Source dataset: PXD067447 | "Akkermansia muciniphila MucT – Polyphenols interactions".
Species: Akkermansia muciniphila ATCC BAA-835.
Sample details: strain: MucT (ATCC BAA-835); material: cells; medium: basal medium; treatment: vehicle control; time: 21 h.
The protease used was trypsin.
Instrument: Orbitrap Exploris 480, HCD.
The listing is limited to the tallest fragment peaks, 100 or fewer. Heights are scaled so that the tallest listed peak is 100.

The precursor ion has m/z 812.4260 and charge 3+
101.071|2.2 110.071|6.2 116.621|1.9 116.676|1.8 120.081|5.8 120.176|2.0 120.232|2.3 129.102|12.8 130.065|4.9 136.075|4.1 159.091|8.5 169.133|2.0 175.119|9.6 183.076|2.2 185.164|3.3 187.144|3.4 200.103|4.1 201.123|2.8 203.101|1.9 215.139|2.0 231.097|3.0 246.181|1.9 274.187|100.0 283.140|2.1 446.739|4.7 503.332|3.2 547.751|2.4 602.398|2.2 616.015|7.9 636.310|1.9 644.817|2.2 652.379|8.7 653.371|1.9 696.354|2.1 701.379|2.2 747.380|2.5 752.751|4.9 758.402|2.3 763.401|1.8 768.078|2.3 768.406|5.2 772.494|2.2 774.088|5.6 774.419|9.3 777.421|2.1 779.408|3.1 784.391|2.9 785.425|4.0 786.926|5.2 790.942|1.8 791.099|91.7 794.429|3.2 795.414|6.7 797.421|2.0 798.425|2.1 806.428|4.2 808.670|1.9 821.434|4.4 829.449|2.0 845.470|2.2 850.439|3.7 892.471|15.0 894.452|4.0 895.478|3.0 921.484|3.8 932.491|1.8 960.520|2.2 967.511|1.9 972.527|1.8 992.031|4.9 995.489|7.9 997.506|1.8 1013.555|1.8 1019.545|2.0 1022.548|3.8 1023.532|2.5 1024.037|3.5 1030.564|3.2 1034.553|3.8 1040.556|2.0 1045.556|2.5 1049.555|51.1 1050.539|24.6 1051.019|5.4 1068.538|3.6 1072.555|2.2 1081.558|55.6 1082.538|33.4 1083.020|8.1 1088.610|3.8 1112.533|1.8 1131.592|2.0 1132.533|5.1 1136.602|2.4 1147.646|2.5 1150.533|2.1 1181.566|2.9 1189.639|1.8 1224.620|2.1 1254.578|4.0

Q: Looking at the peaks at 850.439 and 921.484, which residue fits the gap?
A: Between the peaks lies a gap of 71.045, matching alanine (A), for which the residue mass is 71.037.

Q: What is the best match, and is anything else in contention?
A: DLM[Oxidation]VDRSALDRIIAAGGYIDVR (near certain)

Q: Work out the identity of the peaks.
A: y1 at 175.119, y2 at 274.187, y7 at 779.408, y8 at 850.439, y9 at 921.484, y10 at 1034.553, y11 at 1147.646, y12 2+ at 652.379, y16 2+ at 845.470, y19 2+ at 1030.564, y21 3+ at 774.088, b10 at 1132.533, b11 2+ at 644.817, b18 2+ at 967.511, b19 2+ at 1024.037, b20 2+ at 1081.558, y13-NH3 2+ at 701.379, y18-NH3 2+ at 972.527, b10-CH4SO at 1068.538, b11-NH3 2+ at 636.310, b20-H2O 2+ at 1072.555, a2 at 201.123, p-CH4SO 3+ at 791.099, p-H2O 3+ at 806.428, int AAG at 200.103, immonium Y at 136.075, y21 3+ M+1 at 774.419